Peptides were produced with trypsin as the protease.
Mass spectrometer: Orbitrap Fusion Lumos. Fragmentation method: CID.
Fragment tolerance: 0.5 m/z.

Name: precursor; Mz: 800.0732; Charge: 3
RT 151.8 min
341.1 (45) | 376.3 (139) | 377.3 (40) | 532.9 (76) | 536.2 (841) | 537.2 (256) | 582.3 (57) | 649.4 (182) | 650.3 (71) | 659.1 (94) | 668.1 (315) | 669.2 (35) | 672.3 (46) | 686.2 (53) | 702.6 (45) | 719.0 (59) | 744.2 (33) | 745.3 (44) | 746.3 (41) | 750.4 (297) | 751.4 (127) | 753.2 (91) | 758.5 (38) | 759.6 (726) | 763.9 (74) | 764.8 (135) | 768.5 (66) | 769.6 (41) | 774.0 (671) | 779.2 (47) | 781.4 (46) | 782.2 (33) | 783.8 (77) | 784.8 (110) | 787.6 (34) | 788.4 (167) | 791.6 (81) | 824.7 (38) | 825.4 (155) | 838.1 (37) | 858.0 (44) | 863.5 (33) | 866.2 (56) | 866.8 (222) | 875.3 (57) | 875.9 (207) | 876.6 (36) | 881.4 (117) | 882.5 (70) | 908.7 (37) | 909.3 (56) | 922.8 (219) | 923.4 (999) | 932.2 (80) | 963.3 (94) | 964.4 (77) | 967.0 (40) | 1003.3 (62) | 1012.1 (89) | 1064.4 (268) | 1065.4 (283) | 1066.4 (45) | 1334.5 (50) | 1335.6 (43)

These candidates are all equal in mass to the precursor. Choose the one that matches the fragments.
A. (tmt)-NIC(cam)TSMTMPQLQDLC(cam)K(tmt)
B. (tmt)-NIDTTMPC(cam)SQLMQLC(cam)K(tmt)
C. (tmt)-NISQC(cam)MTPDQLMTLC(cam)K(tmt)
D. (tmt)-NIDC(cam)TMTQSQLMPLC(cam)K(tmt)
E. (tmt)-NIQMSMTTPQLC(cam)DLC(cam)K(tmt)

C, that is, (tmt)-NISQC(cam)MTPDQLMTLC(cam)K(tmt). Ion types: b and y; matched: 4 for A, 6 for B, 12 for C, 7 for D and 4 for E.

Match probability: 0.99
Fragment assignments: 376.3 [y1], 536.2 [y2], 649.4 [y3], 750.4 [y4], 881.4 [y5], 1334.5 [y9], 668.1 [y9++], 783.8 [y11++], 672.3 [b4], 963.3 [b6], 1064.4 [b7], 759.6 [b11++], 825.4 [b12++], 875.9 [b13++], 932.2 [b14++], 1012.1 [b15++], 863.5 [y5-H2O], 923.4 [b14-H2O++], 866.8 [b13-H2O++ or b13-NH3++], 377.3 [y1 isotope], 537.2 [y2 isotope], 650.3 [y3 isotope], 751.4 [y4 isotope], 882.5 [y5 isotope], 1335.6 [y9 isotope]